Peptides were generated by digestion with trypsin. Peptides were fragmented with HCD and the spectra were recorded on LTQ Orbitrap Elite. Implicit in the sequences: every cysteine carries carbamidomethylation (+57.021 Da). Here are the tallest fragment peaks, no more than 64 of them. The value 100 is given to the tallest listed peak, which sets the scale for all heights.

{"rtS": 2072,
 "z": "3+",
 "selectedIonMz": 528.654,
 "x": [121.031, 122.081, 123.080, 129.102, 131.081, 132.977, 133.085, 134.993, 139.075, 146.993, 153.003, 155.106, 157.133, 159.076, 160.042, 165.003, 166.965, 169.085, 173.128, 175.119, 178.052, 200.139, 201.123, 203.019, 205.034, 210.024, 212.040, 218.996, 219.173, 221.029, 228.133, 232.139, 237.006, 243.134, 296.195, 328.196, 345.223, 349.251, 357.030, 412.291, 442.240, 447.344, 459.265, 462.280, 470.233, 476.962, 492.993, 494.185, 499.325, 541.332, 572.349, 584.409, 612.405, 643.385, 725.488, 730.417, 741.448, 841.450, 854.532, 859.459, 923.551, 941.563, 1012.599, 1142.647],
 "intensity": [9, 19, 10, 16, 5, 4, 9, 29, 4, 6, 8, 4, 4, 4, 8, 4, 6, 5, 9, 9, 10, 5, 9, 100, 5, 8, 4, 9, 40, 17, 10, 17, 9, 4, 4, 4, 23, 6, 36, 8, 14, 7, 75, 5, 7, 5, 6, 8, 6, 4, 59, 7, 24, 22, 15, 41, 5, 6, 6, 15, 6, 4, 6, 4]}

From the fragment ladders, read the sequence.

The precursor is at m/z 528.654, its charge is 3+, and its neutral mass is 1582.940 Da.

y series read C-terminus first; origin at water plus a proton (19.018):
y1 175.119: +156.101 = R
y2 232.139: +57.020 = G
y3 345.223: +113.084 = L/I
y4 459.265: +114.042 = N
y5 572.349: +113.084 = L/I
y6 643.385: +71.036 = A
y7 730.417: +87.032 = S
y8 859.459: +129.042 = E
y? 1142.647: +283.188 = an open gap
Mass difference, last y ion to MH+: 441.30 = an open gap

b series, N-terminal residue first, counted from a proton (1.007):
b2 201.123: +200.116 = possibly L/I + S, or T + V
b? 499.325: +298.202 = an open gap
b? 612.405: +113.080 = L/I
b? 725.488: +113.083 = L/I
b? 854.532: +129.044 = E
b? 941.563: +87.031 = S
b? 1012.599: +71.036 = A

b 201.123 plus y 1142.647 differs from the neutral mass plus two protons by 241.18 = possibly K + L/I
b 499.325 plus y 1142.647 differs from the neutral mass plus two protons by 57.02 = G

From these steps alone: <gap 200.116><gap 241.18>GLLESALNLGR. Read L as L or I.

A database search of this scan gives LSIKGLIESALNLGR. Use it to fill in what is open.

Gap 200.116 -> LS (200.116)
Gap 241.18 -> IK (241.179)
Its calculated mass is 1582.941 Da, and the precursor gives 1582.940.

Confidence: very high
Interpreted peaks:
m/z 175.12: y1
m/z 232.14: y2
m/z 345.22: y3
m/z 459.27: y4
m/z 572.35: y5
m/z 643.39: y6
m/z 730.42: y7
m/z 859.46: y8
m/z 1142.65: y11
m/z 201.12: b2
m/z 499.33: b5
m/z 612.41: b6
m/z 725.49: b7
m/z 854.53: b8
m/z 941.56: b9
m/z 1012.60: b10
m/z 328.20: y3-NH3
m/z 442.24: y4-NH3
m/z 841.45: y8-H2O
m/z 296.20: b3-H2O
m/z 923.55: b9-H2O
m/z 462.28: b9-H2O++
m/z 173.13: a2
m/z 584.41: a6
m/z 131.08: SA-CO internal
m/z 159.08: SA internal
m/z 200.14: LN-CO internal
m/z 228.13: LN internal
m/z 243.13: IE internal
m/z 412.29: IKGL internal